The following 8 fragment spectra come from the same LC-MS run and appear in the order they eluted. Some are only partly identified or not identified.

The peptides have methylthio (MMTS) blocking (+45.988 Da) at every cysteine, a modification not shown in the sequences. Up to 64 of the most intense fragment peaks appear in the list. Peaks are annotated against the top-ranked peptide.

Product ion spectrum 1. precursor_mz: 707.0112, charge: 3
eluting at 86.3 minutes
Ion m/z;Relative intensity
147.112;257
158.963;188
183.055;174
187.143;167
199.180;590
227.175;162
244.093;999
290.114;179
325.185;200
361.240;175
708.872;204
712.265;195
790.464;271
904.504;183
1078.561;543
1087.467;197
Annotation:
147.112 → y1 +K
361.240 → y3 +TI
790.464 → y7
904.504 → y8 +N
1078.561 → y10 +SS
244.093 → b3 +GAD
Match: GADMNDVHSISSNSTLQTIK as its M+1 isotope (prob. 90%)
Modifications: none
Formula: C86H144N26O34S
Calculated mass: 2117.0059 Da
Order not fixed by the main ion series: G1-D3, M4-I10, S14-Q17, T18-I19

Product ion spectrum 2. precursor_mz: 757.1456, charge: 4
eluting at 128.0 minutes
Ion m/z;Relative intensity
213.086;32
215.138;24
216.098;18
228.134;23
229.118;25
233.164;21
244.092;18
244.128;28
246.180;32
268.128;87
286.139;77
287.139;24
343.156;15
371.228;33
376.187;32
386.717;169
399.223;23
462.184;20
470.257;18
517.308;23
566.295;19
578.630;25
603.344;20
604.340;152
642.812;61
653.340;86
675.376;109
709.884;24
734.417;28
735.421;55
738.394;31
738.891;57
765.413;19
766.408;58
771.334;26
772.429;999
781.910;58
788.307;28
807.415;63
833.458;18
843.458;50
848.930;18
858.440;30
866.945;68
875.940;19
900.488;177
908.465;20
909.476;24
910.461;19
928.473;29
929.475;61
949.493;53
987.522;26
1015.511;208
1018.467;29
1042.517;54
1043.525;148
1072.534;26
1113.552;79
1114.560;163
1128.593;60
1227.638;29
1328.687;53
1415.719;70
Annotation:
517.308 → y5
604.340 → y6 +S
675.376 → y7 +A
772.429 → y8 +P
386.717 → y8²⁺
843.458 → y9 +A
900.488 → y10 +G
1015.511 → y11 +D
1128.593 → y12 +L
244.128 → b2 +N(deam)K
653.340 → b13²⁺
709.884 → b14²⁺ +L
738.394 → b15²⁺ +G
781.910 → b16²⁺ +S
875.940 → b18²⁺ +ST
949.493 → b19²⁺ +F
866.945 → b18-H2O²⁺
228.134 → int GLG
229.118 → int LD
244.092 → int DGA
286.139 → int LDG
376.187 → int FLD
Match: N(deam)KTELVHGPVTAGLGSSTFLDGAPASSAAIR (prob. 85%)
Modifications: deamidation on N1
Formula: C131H213N37O45
Calculated mass: 3024.5516 Da
Precursor error: +0.6 ppm
Order not fixed by the main ion series: N1-K2, T3-G13, S17-T18, S27-R31

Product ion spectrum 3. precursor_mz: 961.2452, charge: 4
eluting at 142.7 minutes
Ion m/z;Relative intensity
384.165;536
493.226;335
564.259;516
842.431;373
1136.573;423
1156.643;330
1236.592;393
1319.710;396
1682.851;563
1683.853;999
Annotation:
493.226 → y5
564.259 → y6 +A
1156.643 → y12
1319.710 → y13 +Y
1682.851 → y16 +PHE
384.165 → b3-H2O
1683.853 → y16 isotope
Match: WSQIAVHAVHSASVNSVQWAPHEYGPLLLVASSDGK as its M+1 isotope (prob. 55%)

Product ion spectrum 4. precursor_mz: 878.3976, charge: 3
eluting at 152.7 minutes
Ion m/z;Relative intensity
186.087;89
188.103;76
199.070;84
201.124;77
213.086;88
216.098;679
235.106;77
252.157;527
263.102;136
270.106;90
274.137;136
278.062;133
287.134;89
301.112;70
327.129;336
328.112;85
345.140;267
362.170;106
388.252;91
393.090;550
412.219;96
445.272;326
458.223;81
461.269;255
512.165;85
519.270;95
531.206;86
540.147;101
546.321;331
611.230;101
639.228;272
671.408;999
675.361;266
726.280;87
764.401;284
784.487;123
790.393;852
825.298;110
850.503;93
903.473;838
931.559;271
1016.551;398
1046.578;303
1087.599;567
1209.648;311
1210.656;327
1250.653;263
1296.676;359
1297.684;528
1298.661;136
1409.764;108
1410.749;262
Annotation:
388.252 → y3 +QIK
445.272 → y4 +G
546.321 → y5 +T
675.361 → y6 +E
790.393 → y7 +D
903.473 → y8 +I
1016.551 → y9 +L
1087.599 → y10 +A
1250.653 → y11 +Y
278.062 → b2 +CQ
393.090 → b3 +D
540.147 → b4 +F
639.228 → b5 +V
825.298 → b6 +W
611.230 → a5
270.106 → int GPD
287.134 → int TGQ
362.170 → int DFV
461.269 → int YALI
Match: CQDFVWGPDSNSYALIDETGQIK as its M+1 isotope (prob. 98%)
Modifications: only the fixed ones
Formula: C115H170N28O39S2
Calculated mass: 2631.1621 Da
Order not fixed by the main ion series: C1-Q2, G7-S12, Q21-K23

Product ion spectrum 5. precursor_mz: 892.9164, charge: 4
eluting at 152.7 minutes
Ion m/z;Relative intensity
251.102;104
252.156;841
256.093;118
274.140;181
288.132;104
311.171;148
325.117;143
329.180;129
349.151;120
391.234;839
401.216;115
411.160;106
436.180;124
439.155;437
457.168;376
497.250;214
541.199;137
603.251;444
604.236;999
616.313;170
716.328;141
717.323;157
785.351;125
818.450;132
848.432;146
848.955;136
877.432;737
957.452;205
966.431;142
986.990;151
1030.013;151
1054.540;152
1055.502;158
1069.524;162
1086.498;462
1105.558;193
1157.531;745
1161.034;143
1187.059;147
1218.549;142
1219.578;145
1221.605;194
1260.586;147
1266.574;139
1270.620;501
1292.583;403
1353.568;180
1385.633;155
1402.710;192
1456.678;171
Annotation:
391.234 → y3 +PFK
877.432 → y8
1105.558 → y10 +LD
1402.710 → y13 +PSI
848.432 → y15²⁺ +HR
1030.013 → y18²⁺ +SFE
1161.034 → y20²⁺ +DM(ox)
1218.549 → y21²⁺ +D
616.313 → y5-H2O
256.093 → b3-NH3
457.168 → b5-NH3
603.251 → b6-H2O
604.236 → b6-NH3
716.328 → b7-H2O
717.323 → b7-NH3
966.431 → b9-H2O
251.102 → int SY
436.180 → int SSNF
Match: QGSSNFISYFDDM(ox)SFEHRPSILDGSVNEPFK as its M+2 isotope (prob. 90%)
Modifications: oxidation on M13
Formula: C158H228N40O53S
Calculated mass: 3565.6096 Da
Order not fixed by the main ion series: Q1-F10, D12-M13, S14-E16, H17-R18, P19-I21, L22-D23, G24-E28, P29-K31

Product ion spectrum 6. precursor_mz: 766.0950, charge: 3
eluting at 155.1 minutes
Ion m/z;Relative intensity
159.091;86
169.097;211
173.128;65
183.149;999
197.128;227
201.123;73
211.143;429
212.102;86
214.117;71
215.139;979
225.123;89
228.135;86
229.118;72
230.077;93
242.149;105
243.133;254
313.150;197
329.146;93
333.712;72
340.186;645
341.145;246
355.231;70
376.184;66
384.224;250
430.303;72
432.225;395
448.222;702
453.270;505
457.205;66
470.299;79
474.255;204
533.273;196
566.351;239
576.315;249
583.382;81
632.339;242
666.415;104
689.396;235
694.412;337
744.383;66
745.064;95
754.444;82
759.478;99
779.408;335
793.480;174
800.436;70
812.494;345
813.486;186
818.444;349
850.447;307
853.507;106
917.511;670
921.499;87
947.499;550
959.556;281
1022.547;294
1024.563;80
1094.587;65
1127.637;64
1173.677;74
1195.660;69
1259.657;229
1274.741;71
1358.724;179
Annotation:
448.222 → y4
576.315 → y5 +K
689.396 → y6 +I
818.444 → y7 +E
917.511 → y8 +V
1259.657 → y11 +NDI
1358.724 → y12 +V
800.436 → y14²⁺ +LQ
921.499 → y16²⁺ +EL
243.133 → b2 +EI
340.186 → b3 +P
453.270 → b4 +I
384.224 → y4-CH4SO
754.444 → y7-CH4SO
853.507 → y8-CH4SO
1195.660 → y11-CH4SO
225.123 → b2-H2O
215.139 → a2
329.146 → int VND
355.231 → int LLQ
457.205 → int QVND
470.299 → int VEIK
566.351 → int PIELL
694.412 → int PIELLQ
Match: EIPIELLQVNDIVEIKPGM(ox)K as its M+2 isotope (prob. 95%)
Modifications: oxidation on M19
Formula: C103H176N24O32S
Calculated mass: 2293.2603 Da
Order not fixed by the main ion series: E1-I2, E5-L6, L7-Q8, N10-I12, P17-K20

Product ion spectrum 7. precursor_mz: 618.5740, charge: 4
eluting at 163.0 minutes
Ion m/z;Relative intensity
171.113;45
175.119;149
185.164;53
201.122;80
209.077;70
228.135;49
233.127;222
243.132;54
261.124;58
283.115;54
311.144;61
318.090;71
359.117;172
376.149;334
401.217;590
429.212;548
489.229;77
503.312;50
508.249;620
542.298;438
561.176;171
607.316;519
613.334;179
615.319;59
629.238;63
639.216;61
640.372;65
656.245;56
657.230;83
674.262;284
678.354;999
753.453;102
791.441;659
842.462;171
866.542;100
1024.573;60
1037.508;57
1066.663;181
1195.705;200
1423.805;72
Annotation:
503.312 → y4
640.372 → y5 +H
753.453 → y6 +L
866.542 → y7 +I
1066.663 → y9 +SI
1195.705 → y10 +E
1423.805 → y12 +DI
842.462 → y14²⁺ +PY
318.090 → b3 +SDD
561.176 → b5 +EN
674.262 → b6 +I
656.245 → b6-H2O
657.230 → b6-NH3
359.117 → int DEN
376.149 → int PYD
489.229 → int LPYD
Match: SDDENILPYDIESIILHDLKK as its M+1 isotope (prob. 99%)
Modifications: none
Formula: C110H176N26O38
Calculated mass: 2469.2639 Da
Order not fixed by the main ion series: S1-D3, E4-N5, P8-Y9, D10-I11, S13-I14, D18-K21

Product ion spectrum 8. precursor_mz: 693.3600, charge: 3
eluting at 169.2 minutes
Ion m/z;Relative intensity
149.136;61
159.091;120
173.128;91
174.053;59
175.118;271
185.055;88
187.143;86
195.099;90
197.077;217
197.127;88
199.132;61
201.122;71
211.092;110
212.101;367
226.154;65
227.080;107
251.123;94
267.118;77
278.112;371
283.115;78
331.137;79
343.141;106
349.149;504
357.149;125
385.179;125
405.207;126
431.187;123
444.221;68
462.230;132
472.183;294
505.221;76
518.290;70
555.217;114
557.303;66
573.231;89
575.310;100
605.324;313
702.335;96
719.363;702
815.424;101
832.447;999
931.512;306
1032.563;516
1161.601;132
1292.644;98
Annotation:
175.118 → y1 +R
405.207 → y3 +TE
518.290 → y4 +L
605.324 → y5 +S
719.363 → y6 +N
832.447 → y7 +L
931.512 → y8 +V
1032.563 → y9 +T
1161.601 → y10 +E
1292.644 → y11 +M
278.112 → b2 +SW(kyn)
349.149 → b3 +A
462.230 → b4 +L
575.310 → b5 +L
702.335 → y6-NH3
815.424 → y7-NH3
331.137 → b3-H2O
444.221 → b4-H2O
557.303 → b5-H2O
173.128 → int TV-CO
201.122 → int TV
212.101 → int PN
343.141 → int PNM
472.183 → int PNME
573.231 → int PNMET
159.091 → imm W
Match: SW(kyn)ALLPNMETVLNSLTER (prob. 90%)
Modifications: oxidation to kynurenine on W2
Formula: C90H148N24O30S
Calculated mass: 2077.0514 Da
Precursor error: +3.3 ppm
Order not fixed by the main ion series: S1-W2, P6-N7, T16-E17

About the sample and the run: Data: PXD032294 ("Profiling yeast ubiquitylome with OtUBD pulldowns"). In terms of species, the sample is from Saccharomyces cerevisiae. Sample details: material: whole cell lysate, affinity pulldown eluate; medium: YPD; time: mid-exponential phase. The proteins had been digested by trypsin. MS/MS acquired on Q Exactive.